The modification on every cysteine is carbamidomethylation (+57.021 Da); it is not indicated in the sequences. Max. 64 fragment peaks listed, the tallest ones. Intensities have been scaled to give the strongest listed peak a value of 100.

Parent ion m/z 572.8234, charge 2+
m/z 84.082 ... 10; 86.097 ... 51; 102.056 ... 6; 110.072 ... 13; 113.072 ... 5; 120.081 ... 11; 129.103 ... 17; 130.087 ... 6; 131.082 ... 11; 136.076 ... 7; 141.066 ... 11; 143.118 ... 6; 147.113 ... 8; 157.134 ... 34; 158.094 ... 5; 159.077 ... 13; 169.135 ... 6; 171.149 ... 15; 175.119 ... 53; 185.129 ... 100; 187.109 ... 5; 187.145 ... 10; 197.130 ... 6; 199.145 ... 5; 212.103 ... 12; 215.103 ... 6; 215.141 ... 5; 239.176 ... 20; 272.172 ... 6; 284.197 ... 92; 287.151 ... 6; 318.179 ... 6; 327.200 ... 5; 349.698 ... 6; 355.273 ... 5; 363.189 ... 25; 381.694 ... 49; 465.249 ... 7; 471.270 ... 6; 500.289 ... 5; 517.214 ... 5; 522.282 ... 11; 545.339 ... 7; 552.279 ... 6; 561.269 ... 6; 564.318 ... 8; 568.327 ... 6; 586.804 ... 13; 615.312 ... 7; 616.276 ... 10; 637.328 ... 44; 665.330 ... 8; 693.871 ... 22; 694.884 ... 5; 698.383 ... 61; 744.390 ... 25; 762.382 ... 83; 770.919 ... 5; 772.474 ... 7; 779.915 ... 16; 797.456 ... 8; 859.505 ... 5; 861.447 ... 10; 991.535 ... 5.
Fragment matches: y1 +K 147.11, y6 665.33, y7 +P 762.38, y7++ 381.69, y8 +V 861.45, b2 +AL 185.13, b3 +V 284.20, y1-H2O 129.10, y1-NH3 130.09, y7-CH4SO 698.38, y7-CH4SO++ 349.70, y8-CH4SO 797.46, a2 157.13, int. VP-CO 169.14, int. VV-CO 171.15, int. VP 197.13, int. VV 199.15, int. PGSM(+15.99)QV 616.28, K-NH3 immonium 84.08, L/I immonium 86.10
First choice: ALVVPGSM(+15.99)QVK, probability 0.99
Chemical formula: C50H89N13O15S
Calculated mass: 1143.6322 Da
Error: +0.1 ppm
Explained intensity: 55%
Source protein: 3-isopropylmalate dehydratase large subunit (leuC, Q0RDK7)
Residues: 373-383
Protein's organism: Frankia alni
Measured neutral mass: 1143.632 Da
Order taken from the database: A1-L2, G6-V10

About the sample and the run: Taxon: Frankia alni ACN14a. Experimental condition: strain: ACN14a. The protease here was trypsin. MS used: Q Exactive.